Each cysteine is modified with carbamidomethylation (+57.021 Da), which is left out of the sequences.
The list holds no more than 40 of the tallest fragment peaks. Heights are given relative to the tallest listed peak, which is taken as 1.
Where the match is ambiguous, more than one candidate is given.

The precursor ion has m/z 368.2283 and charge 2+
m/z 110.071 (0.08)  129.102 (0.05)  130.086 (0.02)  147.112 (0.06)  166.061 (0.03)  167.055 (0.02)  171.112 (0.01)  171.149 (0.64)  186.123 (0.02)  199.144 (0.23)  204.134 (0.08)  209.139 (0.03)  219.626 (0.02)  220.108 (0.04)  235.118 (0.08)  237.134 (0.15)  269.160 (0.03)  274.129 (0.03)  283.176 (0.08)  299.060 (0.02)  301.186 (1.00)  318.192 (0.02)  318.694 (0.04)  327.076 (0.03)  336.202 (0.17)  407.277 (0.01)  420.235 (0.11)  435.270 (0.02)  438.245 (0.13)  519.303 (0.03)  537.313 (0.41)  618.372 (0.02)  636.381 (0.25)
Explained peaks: 147.112 is y1, 204.134 is y2, 301.186 is y3, 438.245 is y4, 219.626 is y4^2, 537.313 is y5, 269.160 is y5^2, 636.381 is y6, 318.694 is y6^2, 199.144 is b2, 435.270 is b4, 129.102 is y1-H2O, 130.086 is y1-NH3, 186.123 is y2-H2O, 283.176 is y3-H2O, 420.235 is y4-H2O, 171.149 is a2, 407.277 is a4, 209.139 is internal-VH-CO, 235.118 is internal-HP, 237.134 is internal-VH, 336.202 is internal-VVH, 110.071 is immonium H
Candidate: VVVHPGK
Conf.: 99%
Mass error: -2.5 ppm
Explained intensity: 93%
Protein match: Dihydropyrimidinase-related protein 5 (DPYSL5, Q9BPU6)
Protein positions: 498-504
Organism: Homo sapiens
Neutral mass: 734.442 Da

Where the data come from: The sample was sourced from Homo sapiens. The spectra were recorded with HCD fragmentation.